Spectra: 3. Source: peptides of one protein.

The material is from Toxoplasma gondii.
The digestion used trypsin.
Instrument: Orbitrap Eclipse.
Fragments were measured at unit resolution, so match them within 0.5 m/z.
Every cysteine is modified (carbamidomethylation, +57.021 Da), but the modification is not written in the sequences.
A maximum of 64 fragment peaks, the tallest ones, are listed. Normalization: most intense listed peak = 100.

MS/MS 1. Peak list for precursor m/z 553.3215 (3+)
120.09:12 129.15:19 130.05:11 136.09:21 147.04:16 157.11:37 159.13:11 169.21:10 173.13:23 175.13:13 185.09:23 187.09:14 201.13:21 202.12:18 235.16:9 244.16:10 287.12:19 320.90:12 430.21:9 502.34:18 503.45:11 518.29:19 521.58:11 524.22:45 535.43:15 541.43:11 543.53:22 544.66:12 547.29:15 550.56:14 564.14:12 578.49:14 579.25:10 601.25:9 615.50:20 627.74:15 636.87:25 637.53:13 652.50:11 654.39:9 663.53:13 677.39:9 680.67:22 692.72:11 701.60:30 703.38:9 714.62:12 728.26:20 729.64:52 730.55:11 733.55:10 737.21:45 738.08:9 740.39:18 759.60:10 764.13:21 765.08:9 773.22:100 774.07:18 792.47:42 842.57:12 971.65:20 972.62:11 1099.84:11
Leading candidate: ISGEATKEQVITILR (secure)
Fragment assignments:
175.13,y1
502.34,y4
615.50,y5
714.62,y6
842.57,y7
971.65,y8
1099.84,y9
550.56,y9++
601.25,y10++
636.87,y11++
729.64,y13++
773.22,y14++
201.13,b2
157.11,y1-H2O
733.55,b14-H2O++
173.13,a2
972.62,y8 isotope

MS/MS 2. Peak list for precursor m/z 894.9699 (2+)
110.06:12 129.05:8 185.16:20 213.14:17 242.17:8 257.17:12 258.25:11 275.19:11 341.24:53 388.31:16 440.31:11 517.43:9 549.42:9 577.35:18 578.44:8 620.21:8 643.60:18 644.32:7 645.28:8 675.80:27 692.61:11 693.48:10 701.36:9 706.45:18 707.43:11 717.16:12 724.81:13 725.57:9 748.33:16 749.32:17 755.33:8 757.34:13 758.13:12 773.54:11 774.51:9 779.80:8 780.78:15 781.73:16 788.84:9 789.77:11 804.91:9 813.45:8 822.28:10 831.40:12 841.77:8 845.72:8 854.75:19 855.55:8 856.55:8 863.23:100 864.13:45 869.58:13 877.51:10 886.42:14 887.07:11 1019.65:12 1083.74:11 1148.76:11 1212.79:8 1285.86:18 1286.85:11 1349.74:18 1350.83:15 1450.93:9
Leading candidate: VIQVHEYM[Oxidation]KQELQK (secure)
Fragment assignments:
275.19,y2
388.31,y3
517.43,y4
645.28,y5
773.54,y6
1083.74,y8
1212.79,y9
1349.74,y10
845.72,y13++
213.14,b2
341.24,b3
440.31,b4
577.35,b5
706.45,b6
869.58,b7
701.36,b11++
129.05,y1-H2O
257.17,y2-H2O
185.16,a2
549.42,a5
110.06,H immonium
578.44,b5 isotope
1350.83,y10 isotope

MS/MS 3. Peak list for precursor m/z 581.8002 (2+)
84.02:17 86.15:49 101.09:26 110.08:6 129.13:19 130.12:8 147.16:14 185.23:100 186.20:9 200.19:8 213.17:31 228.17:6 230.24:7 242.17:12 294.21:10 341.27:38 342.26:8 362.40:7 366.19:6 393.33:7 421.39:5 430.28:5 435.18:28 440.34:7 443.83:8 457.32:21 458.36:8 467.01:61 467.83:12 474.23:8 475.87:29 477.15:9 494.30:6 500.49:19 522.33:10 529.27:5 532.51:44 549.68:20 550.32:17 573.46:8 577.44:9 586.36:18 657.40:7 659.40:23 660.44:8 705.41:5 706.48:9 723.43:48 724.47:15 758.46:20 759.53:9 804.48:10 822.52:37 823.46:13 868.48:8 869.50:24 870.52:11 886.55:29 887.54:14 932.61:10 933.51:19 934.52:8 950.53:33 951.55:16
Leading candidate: VIQVHEYM[Oxidation]K (secure)
Fragment assignments:
147.16,y1
294.21,y2
457.32,y3
586.36,y4
723.43,y5
362.40,y5++
822.52,y6
950.53,y7
475.87,y7++
532.51,y8++
213.17,b2
341.27,b3
440.34,b4
577.44,b5
706.48,b6
869.50,b7
129.13,y1-H2O
705.41,y5-H2O
804.48,y6-H2O
933.51,y7-NH3
467.01,y7-H2O++
185.23,a2
86.15,L/I immonium
110.08,H immonium
458.36,y3 isotope
724.47,y5 isotope
823.46,y6 isotope
870.52,b7 isotope
934.52,y7-NH3 isotope
951.55,y7 isotope

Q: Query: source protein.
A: Uncharacterized protein (TGME49_215430, A0A125YME7).

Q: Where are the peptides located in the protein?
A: ISGEATKEQVITILR (43-57), VIQVHEYMK (151-159), VIQVHEYMKQELQK (151-164).

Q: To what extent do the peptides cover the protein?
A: They cover 12% of the protein, 29 of its 244 residues.